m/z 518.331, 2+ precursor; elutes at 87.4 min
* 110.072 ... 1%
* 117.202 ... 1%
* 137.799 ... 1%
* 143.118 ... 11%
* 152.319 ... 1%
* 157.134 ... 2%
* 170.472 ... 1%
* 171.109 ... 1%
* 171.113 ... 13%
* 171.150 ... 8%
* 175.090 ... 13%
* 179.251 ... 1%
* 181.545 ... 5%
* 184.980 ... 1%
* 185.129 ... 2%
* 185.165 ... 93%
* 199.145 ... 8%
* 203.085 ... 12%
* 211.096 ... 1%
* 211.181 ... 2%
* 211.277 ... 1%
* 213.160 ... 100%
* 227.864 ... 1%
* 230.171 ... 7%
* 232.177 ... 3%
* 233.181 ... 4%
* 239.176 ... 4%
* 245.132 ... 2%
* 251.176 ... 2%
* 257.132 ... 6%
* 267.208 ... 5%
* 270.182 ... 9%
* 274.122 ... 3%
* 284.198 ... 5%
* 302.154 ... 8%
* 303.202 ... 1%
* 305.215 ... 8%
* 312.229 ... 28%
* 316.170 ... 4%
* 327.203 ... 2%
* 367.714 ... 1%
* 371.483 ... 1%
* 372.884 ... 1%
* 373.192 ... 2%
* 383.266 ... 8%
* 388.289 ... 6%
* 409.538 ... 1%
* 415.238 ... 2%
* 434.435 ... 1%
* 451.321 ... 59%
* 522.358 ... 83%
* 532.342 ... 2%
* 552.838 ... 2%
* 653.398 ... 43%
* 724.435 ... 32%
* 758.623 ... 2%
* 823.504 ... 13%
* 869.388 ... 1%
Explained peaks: 451.321 [y1 +K[TMTpro]] | 522.358 [y2 +A] | 653.398 [y3 +M] | 724.435 [y4 +A] | 823.504 [y5 +V] | 213.160 [b2 +IV] | 312.229 [b3 +V] | 383.266 [b4 +A] | 185.165 [a2] | 143.118 [int. VA-CO] | 171.113 [int. VA] | 171.150 [int. VV-CO] | 175.090 [int. AM-CO] | 199.145 [int. VV] | 203.085 [int. AM] | 270.182 [int. VVA] | 274.122 [int. AMA] | 302.154 [int. VAM] | 373.192 [int. VAMA] | 305.215 [intact tag]
Leading candidate: IVVAMAK[TMTpro] (fairly confident, 95%)
Modified residues: a TMTpro tag on K7
Molecular formula: C41[13C]7H87N9[15N]2O11S
Protein match: Enoyl-CoA hydratase, mitochondrial (Echs1, Q8BH95)
Residues: 235-241
Species: Mus musculus
Neutral mass: 1034.647 Da
Order not fixed by the main ion series: I1-V2

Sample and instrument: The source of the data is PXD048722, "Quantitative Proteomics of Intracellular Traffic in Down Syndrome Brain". The sample analysed here came from Mus musculus. Conditions of this sample: strain: Ts65Dn x B6C3F1 offspring; material: cerebral cortex synaptic fraction; extract: Triton-insoluble synaptic fraction. Proteolysis: trypsin. The experiment used Orbitrap Fusion as its mass spectrometer.